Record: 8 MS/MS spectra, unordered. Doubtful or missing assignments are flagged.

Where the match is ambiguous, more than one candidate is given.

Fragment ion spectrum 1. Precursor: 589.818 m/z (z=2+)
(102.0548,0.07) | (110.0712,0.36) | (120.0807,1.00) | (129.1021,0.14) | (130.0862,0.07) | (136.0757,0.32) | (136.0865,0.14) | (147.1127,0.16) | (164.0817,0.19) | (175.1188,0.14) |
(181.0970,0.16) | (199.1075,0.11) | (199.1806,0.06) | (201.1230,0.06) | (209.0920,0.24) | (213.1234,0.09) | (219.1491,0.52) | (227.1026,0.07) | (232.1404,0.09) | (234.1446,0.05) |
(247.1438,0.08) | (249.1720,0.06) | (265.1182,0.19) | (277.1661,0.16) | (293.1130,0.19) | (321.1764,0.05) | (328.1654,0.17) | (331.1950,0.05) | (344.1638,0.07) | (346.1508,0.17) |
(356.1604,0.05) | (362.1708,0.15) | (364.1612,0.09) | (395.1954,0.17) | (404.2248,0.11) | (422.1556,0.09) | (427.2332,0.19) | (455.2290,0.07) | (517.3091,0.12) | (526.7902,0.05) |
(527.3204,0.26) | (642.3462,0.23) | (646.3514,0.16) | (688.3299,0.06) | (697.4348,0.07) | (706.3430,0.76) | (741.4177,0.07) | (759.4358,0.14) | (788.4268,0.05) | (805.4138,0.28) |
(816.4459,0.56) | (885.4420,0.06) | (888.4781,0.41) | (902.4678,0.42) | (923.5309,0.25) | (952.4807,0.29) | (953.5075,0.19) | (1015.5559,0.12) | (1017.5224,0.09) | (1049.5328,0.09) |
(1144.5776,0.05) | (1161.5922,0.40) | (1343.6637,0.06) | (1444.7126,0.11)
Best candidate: (+26.02)-HLNQSVLEGR
Confidence in the match: 50%
Measured neutral mass: 1177.621 Da
Labelled peaks: 902.4678 y8, 110.0712 immonium H, 164.0817 b1, 277.1661 b2, 175.1188 y1, 136.0865 a1, 1015.5559 y9, 232.1404 y2, 102.0548 immonium E, 249.1720 a2, 885.4420 y8-NH3, 788.4268 y7

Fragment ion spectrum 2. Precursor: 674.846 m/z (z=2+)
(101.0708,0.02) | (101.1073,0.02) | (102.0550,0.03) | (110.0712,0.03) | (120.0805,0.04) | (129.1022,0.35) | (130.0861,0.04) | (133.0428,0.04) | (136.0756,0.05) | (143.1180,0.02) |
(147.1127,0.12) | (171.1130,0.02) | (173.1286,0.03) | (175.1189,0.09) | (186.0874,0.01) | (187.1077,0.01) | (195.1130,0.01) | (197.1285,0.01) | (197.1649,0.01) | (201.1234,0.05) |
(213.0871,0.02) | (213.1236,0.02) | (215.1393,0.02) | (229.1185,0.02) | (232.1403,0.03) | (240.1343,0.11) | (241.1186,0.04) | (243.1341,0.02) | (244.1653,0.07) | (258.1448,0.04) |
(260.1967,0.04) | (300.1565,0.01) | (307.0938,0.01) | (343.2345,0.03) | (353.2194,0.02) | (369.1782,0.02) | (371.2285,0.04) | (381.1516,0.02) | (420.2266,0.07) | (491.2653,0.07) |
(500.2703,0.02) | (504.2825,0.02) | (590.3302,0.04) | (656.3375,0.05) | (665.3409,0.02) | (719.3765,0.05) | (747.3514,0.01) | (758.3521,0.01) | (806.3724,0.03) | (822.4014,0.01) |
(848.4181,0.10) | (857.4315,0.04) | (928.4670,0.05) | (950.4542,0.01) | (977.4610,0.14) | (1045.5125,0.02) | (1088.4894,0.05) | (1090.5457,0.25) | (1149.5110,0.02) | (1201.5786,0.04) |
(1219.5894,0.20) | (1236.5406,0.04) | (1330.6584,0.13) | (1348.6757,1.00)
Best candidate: KELEEEVAC(+57.02)LK as its M+1 isotope
Confidence in the match: 99%
Mods: carbamidomethylation on C9
Chemical formula: C57H98N14O21S
Measured neutral mass: 1347.677 Da (M+1 peak)
Stretches of unproven order: none
Labelled peaks: 129.1022 y1-H2O, 1090.5457 y9, 1219.5894 y10, 977.4610 y8, 147.1127 y1, 240.1343 b2-H2O, 848.4181 y7, 491.2653 y4, 420.2266 y3, 1088.4894 b9, 719.3765 y6, 201.1234 internal-EV-CO, 928.4670 b8, 260.1967 y2, 371.2285 b3, 590.3302 y5, 130.0861 y1-NH3, 1201.5786 b10, 258.1448 b2, 857.4315 b7, 241.1186 b2-NH3, 133.0428 immonium C(cam), 102.0550 immonium E, 343.2345 a3, 665.3409 prec-H2O 2+, 215.1393 internal-EL-CO, 171.1130 internal-VA, 353.2194 b3-H2O, 229.1185 internal-EV, 101.1073 a1, 143.1180 internal-VA-CO, 243.1341 internal-EL, 500.2703 b4, 758.3521 b6, 300.1565 internal-EVA

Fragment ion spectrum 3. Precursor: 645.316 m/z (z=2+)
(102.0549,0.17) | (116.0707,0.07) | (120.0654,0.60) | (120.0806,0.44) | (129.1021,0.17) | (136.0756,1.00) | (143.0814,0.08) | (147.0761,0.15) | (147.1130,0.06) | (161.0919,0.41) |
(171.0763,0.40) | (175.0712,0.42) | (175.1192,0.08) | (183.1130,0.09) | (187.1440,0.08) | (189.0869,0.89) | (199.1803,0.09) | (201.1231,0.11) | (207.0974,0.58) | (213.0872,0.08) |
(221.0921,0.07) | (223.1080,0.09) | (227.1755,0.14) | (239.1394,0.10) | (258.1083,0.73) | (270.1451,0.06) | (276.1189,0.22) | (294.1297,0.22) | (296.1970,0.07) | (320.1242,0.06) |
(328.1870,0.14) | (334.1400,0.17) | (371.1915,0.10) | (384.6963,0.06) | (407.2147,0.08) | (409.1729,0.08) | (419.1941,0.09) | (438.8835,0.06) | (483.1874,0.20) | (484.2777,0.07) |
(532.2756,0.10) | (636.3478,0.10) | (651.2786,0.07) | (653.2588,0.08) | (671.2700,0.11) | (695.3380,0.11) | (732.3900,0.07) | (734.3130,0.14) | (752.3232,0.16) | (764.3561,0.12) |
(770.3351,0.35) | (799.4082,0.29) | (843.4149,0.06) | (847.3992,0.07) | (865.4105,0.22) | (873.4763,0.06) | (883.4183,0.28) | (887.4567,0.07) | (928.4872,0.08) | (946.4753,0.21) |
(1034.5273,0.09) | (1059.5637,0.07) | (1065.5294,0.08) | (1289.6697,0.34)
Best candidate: TSYGFDVLLSST
Confidence in the match: 99%
Mods: none
Chemical formula: C58H88N12O21
Measured neutral mass: 1288.617 Da
Stretches of unproven order: T1-S2, Y3-G4, F5-D6
Labelled peaks: 136.0756 immonium Y, 189.0869 b2, 120.0654 y1, 207.0974 y2, 120.0806 immonium F, 175.0712 internal-SS, 161.0919 a2, 171.0763 b2-H2O, 770.3351 b7, 883.4183 b8, 276.1189 y3-H2O, 865.4105 b8-H2O, 294.1297 y3, 483.1874 internal-YGFD, 334.1400 b3-H2O, 102.0549 y1-H2O, 752.3232 b7-H2O, 147.0761 internal-SS-CO, 227.1755 internal-LL, 328.1870 internal-DVL, 201.1231 internal-LS, 671.2700 b6, 199.1803 internal-LL-CO, 419.1941 internal-GFDV, 183.1130 internal-LS-H2O, 653.2588 b6-H2O, 1065.5294 b10-H2O, 407.2147 y4, 409.1729 b4, 221.0921 internal-YG, 320.1242 internal-GFD

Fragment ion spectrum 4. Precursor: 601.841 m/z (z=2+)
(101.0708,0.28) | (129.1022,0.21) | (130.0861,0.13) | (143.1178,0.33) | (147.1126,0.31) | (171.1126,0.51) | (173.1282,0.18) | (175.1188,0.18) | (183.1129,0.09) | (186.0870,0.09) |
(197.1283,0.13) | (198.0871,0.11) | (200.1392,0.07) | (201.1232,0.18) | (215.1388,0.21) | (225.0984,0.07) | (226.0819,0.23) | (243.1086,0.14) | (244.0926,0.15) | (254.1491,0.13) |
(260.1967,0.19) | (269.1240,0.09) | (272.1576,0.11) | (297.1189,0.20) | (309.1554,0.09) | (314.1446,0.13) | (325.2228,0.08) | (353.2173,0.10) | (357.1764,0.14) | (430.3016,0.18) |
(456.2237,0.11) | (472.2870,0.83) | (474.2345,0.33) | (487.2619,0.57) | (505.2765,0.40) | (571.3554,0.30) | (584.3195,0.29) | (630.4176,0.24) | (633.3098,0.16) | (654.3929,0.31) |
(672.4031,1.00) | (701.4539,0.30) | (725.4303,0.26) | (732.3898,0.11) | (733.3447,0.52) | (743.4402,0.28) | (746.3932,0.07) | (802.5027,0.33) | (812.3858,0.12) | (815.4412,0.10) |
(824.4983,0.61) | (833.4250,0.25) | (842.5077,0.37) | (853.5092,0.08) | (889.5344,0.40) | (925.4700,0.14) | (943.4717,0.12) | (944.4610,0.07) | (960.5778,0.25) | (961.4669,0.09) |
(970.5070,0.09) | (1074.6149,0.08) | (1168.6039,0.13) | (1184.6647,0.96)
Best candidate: QNASTATVGIIK
Confidence in the match: 99%
Mods: none
Chemical formula: C51H91N15O18
Measured neutral mass: 1201.667 Da
Stretches of unproven order: T7-V8, G9-I10
Labelled peaks: 889.5344 y9, 802.5027 y8, 147.1126 y1, 701.4539 y7, 101.0708 a1, 960.5778 y10, 630.4176 y6, 226.0819 b2-NH3, 129.1022 y1-H2O, 297.1189 b3-NH3, 260.1967 y2, 430.3016 y4, 243.1086 b2, 925.4700 b10-H2O, 254.1491 internal-ATV-H2O, 130.0861 y1-NH3, 314.1446 b3, 812.3858 b9-H2O, 272.1576 internal-ATV, 1074.6149 y11, 225.0984 b2-H2O

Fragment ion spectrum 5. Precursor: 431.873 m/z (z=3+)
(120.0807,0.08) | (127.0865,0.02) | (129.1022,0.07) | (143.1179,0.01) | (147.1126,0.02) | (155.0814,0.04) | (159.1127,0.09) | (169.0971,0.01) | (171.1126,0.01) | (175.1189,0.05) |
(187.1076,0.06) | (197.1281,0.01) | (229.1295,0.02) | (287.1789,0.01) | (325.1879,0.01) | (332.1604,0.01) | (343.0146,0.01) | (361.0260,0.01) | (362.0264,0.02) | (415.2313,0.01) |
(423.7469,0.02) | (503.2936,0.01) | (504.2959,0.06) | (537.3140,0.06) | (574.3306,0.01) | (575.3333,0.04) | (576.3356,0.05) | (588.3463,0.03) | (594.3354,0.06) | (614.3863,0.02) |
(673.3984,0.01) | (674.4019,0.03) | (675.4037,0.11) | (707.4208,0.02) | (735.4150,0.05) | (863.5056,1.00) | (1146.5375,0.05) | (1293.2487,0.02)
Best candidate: none found
Measured neutral mass: 1292.597 Da

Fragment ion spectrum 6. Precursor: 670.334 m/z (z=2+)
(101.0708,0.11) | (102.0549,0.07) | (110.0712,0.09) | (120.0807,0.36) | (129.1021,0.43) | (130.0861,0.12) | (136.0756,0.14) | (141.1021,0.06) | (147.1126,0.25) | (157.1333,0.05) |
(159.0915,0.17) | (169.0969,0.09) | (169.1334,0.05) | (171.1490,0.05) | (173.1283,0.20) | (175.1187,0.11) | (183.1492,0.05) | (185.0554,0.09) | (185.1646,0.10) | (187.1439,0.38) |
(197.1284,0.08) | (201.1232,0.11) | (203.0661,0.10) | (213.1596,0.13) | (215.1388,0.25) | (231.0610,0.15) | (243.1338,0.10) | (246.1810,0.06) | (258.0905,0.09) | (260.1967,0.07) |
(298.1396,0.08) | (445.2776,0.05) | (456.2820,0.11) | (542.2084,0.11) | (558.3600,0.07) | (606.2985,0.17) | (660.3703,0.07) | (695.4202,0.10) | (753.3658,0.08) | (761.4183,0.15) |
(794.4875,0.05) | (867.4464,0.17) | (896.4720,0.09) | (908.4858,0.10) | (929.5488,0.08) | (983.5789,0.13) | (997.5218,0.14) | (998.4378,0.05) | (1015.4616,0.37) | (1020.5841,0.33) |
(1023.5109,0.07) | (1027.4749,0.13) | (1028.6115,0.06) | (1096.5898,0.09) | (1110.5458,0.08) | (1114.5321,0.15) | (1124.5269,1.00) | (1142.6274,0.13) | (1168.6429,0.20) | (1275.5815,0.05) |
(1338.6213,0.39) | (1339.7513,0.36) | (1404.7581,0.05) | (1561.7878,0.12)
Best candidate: TLPC(+57.02)SLEDLYK as its M+1 isotope
Confidence in the match: 75%
Measured neutral mass: 1338.653 Da (M+1 peak)
Labelled peaks: 1124.5269 y9, 129.1021 y1-H2O, 187.1439 a2, 147.1126 y1, 215.1388 b2, 867.4464 y7, 136.0756 immonium Y, 1027.4749 y8, 130.0861 y1-NH3, 197.1284 b2-H2O, 102.0549 immonium E

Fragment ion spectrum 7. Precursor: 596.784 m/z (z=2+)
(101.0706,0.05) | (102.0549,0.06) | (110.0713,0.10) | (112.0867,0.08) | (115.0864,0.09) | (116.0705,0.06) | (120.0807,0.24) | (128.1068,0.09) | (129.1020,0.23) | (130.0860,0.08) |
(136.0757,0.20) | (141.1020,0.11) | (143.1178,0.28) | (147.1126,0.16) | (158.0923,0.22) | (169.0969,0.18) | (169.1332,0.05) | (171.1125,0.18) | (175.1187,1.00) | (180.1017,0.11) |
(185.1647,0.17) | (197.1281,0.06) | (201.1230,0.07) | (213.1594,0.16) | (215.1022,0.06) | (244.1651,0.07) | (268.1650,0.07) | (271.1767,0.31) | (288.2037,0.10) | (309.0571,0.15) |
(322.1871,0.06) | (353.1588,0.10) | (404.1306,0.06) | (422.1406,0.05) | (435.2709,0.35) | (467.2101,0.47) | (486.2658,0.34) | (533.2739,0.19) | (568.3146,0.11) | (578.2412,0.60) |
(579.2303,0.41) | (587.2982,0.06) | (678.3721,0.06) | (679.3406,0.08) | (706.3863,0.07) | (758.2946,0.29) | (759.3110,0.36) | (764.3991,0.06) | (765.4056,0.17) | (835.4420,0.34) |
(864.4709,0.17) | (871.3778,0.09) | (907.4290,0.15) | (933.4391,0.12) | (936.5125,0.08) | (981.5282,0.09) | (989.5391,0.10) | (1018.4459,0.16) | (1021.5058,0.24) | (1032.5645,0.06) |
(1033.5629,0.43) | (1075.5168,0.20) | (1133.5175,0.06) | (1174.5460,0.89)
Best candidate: (+42.01)-EADREDLFR
Confidence in the match: 65%
Measured neutral mass: 1191.553 Da
Labelled peaks: 175.1187 y1, 435.2709 y3, 835.4420 y6, 758.2946 b6, 1021.5058 y8, 120.0807 immonium F, 158.0923 y1-NH3, 533.2739 y4-NH3, 1018.4459 b8, 933.4391 y7-NH3, 871.3778 b7, 112.0867 immonium R-NH3, 679.3406 y5, 102.0549 immonium E, 322.1871 y2, 215.1022 a2

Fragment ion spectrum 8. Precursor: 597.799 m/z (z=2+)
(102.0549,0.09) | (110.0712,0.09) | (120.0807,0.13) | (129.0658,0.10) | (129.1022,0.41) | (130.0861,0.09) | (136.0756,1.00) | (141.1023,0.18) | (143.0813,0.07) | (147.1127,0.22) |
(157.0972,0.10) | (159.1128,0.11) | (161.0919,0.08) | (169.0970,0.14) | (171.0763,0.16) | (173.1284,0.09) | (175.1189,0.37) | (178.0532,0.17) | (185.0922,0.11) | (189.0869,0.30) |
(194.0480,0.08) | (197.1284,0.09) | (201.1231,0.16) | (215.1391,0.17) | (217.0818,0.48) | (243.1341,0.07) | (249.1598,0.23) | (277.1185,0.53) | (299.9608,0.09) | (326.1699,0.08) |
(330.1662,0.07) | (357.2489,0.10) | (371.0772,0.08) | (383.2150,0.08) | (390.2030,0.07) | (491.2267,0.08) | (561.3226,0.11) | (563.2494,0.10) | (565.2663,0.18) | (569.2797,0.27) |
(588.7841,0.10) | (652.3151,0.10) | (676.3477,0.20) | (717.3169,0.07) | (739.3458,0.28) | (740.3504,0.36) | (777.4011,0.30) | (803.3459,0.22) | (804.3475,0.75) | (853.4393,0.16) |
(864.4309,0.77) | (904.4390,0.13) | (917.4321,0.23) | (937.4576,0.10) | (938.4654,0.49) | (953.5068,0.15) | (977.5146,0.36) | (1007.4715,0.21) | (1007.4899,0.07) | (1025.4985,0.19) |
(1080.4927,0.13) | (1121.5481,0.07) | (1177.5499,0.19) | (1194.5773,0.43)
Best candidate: TDLSTDATLEK as its M+1 isotope
Confidence in the match: 99%
Mods: none
Chemical formula: C49H84N12O22
Measured neutral mass: 1193.583 Da (M+1 peak)
Stretches of unproven order: T1-D2, A7-E10
Labelled peaks: 864.4309 y8, 217.0818 b2, 129.1022 y1-H2O, 977.5146 y9, 189.0869 a2, 777.4011 y7, 147.1127 y1, 676.3477 y6, 561.3226 y5, 588.7841 prec-NH3 2+, 130.0861 y1-NH3, 102.0549 immonium E, 330.1662 b3

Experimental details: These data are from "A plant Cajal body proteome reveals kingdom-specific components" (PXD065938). Species of origin: Nicotiana benthamiana. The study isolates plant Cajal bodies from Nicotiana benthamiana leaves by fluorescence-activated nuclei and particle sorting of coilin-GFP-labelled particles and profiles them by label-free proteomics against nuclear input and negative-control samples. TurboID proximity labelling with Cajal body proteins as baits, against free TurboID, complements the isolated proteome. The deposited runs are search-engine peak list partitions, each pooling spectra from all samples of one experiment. Digestion protease: trypsin. Peaks come from MaxQuant's processed lists, in which most multiply charged fragments are given as 1+.